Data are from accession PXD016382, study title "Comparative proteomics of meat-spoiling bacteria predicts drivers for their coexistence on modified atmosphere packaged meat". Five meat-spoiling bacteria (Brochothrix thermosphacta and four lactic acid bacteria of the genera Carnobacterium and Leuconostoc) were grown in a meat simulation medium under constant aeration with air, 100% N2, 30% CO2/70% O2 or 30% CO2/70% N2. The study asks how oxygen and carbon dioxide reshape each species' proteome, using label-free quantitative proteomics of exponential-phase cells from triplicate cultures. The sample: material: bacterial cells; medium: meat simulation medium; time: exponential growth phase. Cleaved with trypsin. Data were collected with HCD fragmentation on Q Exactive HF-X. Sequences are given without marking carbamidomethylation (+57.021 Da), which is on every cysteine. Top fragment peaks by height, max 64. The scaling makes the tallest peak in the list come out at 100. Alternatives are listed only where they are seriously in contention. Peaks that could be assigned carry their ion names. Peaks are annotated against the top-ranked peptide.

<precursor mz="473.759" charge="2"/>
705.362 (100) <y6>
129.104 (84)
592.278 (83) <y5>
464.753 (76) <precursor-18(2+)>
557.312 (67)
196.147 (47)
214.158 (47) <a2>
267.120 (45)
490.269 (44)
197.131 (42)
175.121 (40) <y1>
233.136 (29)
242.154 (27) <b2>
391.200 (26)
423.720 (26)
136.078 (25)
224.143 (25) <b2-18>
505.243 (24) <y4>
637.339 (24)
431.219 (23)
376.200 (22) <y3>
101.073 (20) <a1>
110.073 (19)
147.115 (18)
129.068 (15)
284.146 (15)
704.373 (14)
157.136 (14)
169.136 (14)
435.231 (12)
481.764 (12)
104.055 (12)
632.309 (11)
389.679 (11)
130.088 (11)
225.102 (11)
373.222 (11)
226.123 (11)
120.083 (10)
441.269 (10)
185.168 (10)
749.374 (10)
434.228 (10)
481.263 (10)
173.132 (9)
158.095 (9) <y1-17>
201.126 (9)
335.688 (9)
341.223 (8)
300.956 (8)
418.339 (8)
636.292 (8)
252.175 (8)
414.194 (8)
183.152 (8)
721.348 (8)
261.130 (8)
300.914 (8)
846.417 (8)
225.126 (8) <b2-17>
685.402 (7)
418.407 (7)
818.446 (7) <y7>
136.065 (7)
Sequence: QILSENSR (confidence 99%)
PTMs: none | Calculated monoisotopic mass: 945.4880 Da | Intensity explained: 36% | Cleavages seen: 6 of 7 | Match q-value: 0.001 | Observed mass: 945.503 Da | Residues whose order the peaks leave open: N6-S7